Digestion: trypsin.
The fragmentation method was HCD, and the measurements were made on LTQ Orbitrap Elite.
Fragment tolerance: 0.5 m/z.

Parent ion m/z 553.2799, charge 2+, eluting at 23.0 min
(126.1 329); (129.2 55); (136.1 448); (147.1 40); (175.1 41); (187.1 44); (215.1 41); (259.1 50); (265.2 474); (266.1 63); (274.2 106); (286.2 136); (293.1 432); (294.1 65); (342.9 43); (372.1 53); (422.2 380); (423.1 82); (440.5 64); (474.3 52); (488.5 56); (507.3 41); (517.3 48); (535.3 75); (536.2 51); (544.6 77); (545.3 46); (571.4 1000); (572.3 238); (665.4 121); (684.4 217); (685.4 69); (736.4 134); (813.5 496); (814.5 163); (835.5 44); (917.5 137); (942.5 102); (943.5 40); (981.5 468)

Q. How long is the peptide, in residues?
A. A total of 9 residues.

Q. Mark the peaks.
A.
- 175.1: y(1)+
- 265.2: a(2)+
- 274.2: y(2)+
- 286.2: y(5)++
- 293.1: b(2)+
- 342.9: y(6)++
- 422.2: b(3)+
- 423.1: b(3)+ iso1
- 474.3: y(4)+
- 507.3: a(4)+
- 517.3: b(4)-H2O+
- 535.3: b(4)+
- 571.4: y(5)+
- 572.3: y(5)+ iso1
- 684.4: y(6)+
- 813.5: y(7)+
- 814.5: y(7)+ iso1
- 942.5: y(8)+
- 943.5: y(8)+ iso1

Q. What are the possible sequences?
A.
#1 YEELPAEVR: very strong, 99%

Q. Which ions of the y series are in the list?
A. y1, y2, y4, y5, y6, y7 and y8.

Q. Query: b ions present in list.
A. b2, b3 and b4.

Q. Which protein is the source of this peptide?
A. Radical SAM domain protein (Ccel_0603, B8I760, Ruminiclostridium cellulolyticum), residues 203 to 211.

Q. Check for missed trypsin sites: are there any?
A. Zero.